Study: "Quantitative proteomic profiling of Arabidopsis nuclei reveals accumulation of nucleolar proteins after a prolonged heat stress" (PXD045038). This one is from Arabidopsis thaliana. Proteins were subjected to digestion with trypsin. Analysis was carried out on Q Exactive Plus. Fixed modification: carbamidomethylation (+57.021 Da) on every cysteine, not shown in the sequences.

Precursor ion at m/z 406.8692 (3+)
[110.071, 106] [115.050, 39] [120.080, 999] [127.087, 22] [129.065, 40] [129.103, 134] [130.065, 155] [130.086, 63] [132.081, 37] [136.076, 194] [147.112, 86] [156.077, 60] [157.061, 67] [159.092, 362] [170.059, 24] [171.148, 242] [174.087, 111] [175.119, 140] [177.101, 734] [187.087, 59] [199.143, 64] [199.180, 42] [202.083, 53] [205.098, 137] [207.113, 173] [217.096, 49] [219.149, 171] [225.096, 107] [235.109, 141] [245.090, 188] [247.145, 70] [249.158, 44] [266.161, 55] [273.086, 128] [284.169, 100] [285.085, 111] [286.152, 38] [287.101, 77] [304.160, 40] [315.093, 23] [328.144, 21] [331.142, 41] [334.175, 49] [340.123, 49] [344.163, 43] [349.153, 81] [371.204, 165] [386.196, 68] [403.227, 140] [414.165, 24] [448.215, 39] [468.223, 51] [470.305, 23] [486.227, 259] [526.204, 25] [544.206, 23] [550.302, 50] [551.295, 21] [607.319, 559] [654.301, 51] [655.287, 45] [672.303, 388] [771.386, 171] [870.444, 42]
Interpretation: NSFVVWDSHK
Certainty: firm
Close rivals: none found
Molecular formula: C56H79N15O16
Calculated mass: 1217.5829 Da
Explained intensity: 65%
Cleavages seen: 8 of 9
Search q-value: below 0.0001
Measured neutral mass: 1217.586 Da
Order not fixed by the main ion series: N1-S2
Annotated peaks:
[110.071, 106] [imm. H] [115.050, 39] [unassigned] [120.080, 999] [imm. F] [127.087, 22] [unassigned] [129.065, 40] [unassigned] [129.103, 134] [y1-H2O] [130.065, 155] [unassigned] [130.086, 63] [y1-NH3] [132.081, 37] [unassigned] [136.076, 194] [unassigned] [147.112, 86] [y1] [156.077, 60] [unassigned] [157.061, 67] [unassigned] [159.092, 362] [imm. W] [170.059, 24] [unassigned] [171.148, 242] [int VV-CO] [174.087, 111] [a2] [175.119, 140] [unassigned] [177.101, 734] [y3-H2O++] [187.087, 59] [unassigned] [199.143, 64] [int VV] [199.180, 42] [unassigned] [202.083, 53] [b2] [205.098, 137] [unassigned] [207.113, 173] [unassigned] [217.096, 49] [unassigned] [219.149, 171] [int FV-CO] [225.096, 107] [int SH] [235.109, 141] [y4-NH3++] [245.090, 188] [unassigned] [247.145, 70] [int FV] [249.158, 44] [unassigned] [266.161, 55] [y2-H2O] [273.086, 128] [unassigned] [284.169, 100] [y2] [285.085, 111] [unassigned] [286.152, 38] [int VW] [287.101, 77] [unassigned] [304.160, 40] [unassigned] [315.093, 23] [unassigned] [328.144, 21] [y5-NH3++] [331.142, 41] [b3-H2O] [334.175, 49] [int SFV] [340.123, 49] [int DSH] [344.163, 43] [unassigned] [349.153, 81] [b3] [371.204, 165] [y3] [386.196, 68] [y6++] [403.227, 140] [unassigned] [414.165, 24] [unassigned] [448.215, 39] [b4] [468.223, 51] [y4-H2O] [470.305, 23] [unassigned] [486.227, 259] [y4] [526.204, 25] [int WDSH] [544.206, 23] [unassigned] [550.302, 50] [unassigned] [551.295, 21] [unassigned] [607.319, 559] [unassigned] [654.301, 51] [y5-H2O] [655.287, 45] [y5-NH3] [672.303, 388] [y5] [771.386, 171] [y6] [870.444, 42] [y7]